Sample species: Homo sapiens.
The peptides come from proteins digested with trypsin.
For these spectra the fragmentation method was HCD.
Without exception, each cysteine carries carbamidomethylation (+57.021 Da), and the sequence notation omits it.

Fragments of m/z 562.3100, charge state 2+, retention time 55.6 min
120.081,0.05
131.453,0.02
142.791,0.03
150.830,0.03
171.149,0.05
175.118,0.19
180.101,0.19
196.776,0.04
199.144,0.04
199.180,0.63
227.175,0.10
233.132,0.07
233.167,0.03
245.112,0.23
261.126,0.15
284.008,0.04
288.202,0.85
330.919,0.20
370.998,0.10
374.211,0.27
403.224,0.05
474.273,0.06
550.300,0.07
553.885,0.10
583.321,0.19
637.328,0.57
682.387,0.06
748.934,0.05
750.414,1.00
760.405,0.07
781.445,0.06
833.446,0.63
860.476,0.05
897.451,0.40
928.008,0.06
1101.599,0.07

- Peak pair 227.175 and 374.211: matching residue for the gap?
  Spacing 147.036 -> methionine (M) with oxidation, residue mass 147.035.

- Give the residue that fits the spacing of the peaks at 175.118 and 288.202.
  They sit 113.084 apart, and that matches leucine or isoleucine (L/I) (residue mass 113.084).

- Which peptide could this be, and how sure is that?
  ILM(ox)LSFDLR
ID confidence: 99%

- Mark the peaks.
  y1 175.118, y2 288.202, y3 403.224, y4 550.300, y5 637.328, y6 750.414, y7 897.451, b2 227.175, b3 374.211, y7-CH4SO 833.446, a2 199.180, int. LM(ox)-CO 233.132, int. LM(ox) 261.126, imm F 120.081

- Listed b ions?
  b2 and b3.

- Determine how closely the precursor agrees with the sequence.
  The calculated value is m/z 562.3126, and the resulting error is -4.7 ppm.